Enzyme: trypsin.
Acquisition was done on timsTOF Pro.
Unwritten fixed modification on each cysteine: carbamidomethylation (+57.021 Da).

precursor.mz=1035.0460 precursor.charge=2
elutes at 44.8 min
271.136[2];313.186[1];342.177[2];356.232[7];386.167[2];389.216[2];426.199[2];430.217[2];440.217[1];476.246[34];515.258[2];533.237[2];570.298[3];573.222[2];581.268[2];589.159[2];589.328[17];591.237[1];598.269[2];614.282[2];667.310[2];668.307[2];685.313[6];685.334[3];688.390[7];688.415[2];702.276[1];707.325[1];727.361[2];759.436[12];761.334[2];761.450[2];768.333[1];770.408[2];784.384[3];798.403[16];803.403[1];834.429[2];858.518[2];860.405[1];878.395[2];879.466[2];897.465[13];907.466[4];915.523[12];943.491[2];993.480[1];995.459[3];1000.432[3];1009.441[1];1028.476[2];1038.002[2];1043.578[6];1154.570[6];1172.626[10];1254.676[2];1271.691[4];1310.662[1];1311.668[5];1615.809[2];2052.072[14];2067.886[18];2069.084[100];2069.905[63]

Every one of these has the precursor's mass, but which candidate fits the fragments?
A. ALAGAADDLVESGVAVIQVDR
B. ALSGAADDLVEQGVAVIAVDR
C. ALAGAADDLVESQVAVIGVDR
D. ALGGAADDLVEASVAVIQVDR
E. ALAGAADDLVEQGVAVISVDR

E
Totals of matched b and y ions: 10 for A, 1 for B, 10 for C, 2 for D and 16 for E.

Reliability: 99%
Ions assigned: b4 at 313.19; y3 at 389.22; y4 at 476.25; y5 at 589.33; b8-H2O at 667.31; b8 at 685.31; y6 at 688.39; y7 at 759.44; a9 at 770.41; b9 at 798.40; y16-H2O^2 at 834.43; b10-H2O at 879.47; b10 at 897.47; y18^2 at 907.47; y9 at 915.52; y10 at 1043.58; b12 at 1154.57; y11 at 1172.63; y12-NH3 at 1254.68; y12 at 1271.69; b14 at 1310.66; parent at 2069.08